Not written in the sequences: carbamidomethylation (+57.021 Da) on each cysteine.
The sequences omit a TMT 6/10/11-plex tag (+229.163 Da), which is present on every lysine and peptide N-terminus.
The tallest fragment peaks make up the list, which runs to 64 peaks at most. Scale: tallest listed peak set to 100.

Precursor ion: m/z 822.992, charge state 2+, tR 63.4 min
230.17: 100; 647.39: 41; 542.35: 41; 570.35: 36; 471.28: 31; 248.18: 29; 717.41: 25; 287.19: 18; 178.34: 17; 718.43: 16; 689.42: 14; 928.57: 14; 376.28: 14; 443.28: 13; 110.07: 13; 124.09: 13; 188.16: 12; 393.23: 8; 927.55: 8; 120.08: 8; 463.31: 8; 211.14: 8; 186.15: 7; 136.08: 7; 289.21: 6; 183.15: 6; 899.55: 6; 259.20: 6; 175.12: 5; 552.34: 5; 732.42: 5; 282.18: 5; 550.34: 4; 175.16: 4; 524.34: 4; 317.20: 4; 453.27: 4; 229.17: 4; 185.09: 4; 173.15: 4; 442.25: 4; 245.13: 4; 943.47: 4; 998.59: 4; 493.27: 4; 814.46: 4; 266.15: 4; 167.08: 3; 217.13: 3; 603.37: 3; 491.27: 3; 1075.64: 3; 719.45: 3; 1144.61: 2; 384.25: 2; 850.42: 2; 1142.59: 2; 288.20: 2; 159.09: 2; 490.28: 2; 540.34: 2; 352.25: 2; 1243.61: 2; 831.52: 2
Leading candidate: GPSVFPLAPSSK, 99%
PTMs: only the fixed ones
Chemical formula: C71[13C]8H127N15[15N]2O20
Calculated monoisotopic mass: 1643.9652 Da
Order taken from the database: none
Identified fragments:
mz,ion
230.17,tag ion
647.39,y4+
542.35,a4+
570.35,b4+
471.28,b3+
717.41,b5+
287.19,b1+
718.43,y5+
689.42,a5+
928.57,y7+
376.28,y1+
443.28,a3+
927.55,b7+
120.08,F immonium
463.31,y2+
211.14,PL internal
183.15,PL-CO internal
899.55,a7+
259.20,a1+
552.34,b4-H2O+
282.18,PLA internal
550.34,y3+
453.27,b3-H2O+
185.09,PS internal
245.13,FP internal
998.59,b8+
814.46,b6+
167.08,PS-H2O internal
217.13,FP-CO internal
1075.64,y8+
384.25,b2+
831.52,y6+

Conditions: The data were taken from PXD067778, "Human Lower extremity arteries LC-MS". Organism(s): Homo sapiens. Sample details: material: lower extremity artery. Protein digestion was performed with trypsin. Acquired on TripleTOF 5600 with HCD.